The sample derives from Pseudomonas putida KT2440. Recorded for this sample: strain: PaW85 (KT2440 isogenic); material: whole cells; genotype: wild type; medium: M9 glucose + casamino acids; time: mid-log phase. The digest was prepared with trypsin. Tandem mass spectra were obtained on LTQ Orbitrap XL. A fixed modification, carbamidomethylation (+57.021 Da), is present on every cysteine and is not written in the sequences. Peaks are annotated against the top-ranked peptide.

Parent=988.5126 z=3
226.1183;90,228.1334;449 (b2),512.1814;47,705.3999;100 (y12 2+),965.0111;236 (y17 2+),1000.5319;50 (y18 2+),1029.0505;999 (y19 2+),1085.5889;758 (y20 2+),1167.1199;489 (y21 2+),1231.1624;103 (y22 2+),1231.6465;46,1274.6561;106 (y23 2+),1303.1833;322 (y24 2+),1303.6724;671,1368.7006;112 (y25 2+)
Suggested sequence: LNMGSQYLGAFTVGDQLLWGAAEPLRR - 45% / LNMGSQYIGAFTVGDQLLWGAAEPLRR - 45%
The I/L forms fit the peaks equally well.
Observed mass: 2962.516 Da